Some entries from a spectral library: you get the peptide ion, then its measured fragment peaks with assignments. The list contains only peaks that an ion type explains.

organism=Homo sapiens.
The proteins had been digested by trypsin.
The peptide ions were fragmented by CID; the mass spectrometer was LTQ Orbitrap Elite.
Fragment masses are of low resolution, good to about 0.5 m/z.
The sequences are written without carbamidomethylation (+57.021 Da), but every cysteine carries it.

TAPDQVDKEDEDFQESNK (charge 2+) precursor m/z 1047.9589
(477.2 5) y4;
(752.4 18) y6;
(856.3 11) y14^2;
(867.4 6) y7;
(953.1 12) y16-H2O^2;
(962.2 100) y16^2;
(996.4 12) y8;
(997.5 14) y17^2;
(1099.5 6) b10;
(1111.6 10) y9;
(1112.6 7) y9+i;
(1223.5 7) y10-NH3;
(1228.5 5) b11;
(1240.6 9) y10;
(1241.5 6) y10+i;
(1343.6 9) b12;
(1344.5 6) b12+i;
(1368.6 21) y11;
(1369.7 14) y11+i;
(1490.8 5) b13
Confidence: 0.99

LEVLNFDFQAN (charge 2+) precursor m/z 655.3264
(342.2 21) b3;
(569.3 29) b5;
(594.3 72) y5;
(595.2 28) y5+i;
(699.3 30) b6-NH3;
(716.3 100) b6;
(717.5 24) b6+i;
(741.3 39) y6;
(831.4 15) b7;
(855.4 45) y7;
(978.5 32) b8;
(1177.6 45) b10
Confidence: 0.99

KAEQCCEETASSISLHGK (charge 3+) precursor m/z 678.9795
(329.2 26) b3;
(500.9 46) y10^2;
(541.2 84) y5;
(569.1 25) b9^2;
(595.3 35) b10-H2O^2;
(604.6 39) b10^2;
(637.4 22) y6-NH3;
(654.5 56) y6;
(741.5 98) y7;
(828.5 100) y8;
(829.5 32) y8+i;
(906.4 24) b7;
(954.0 22) y17^2;
(1035.5 40) b8
Confidence: 0.99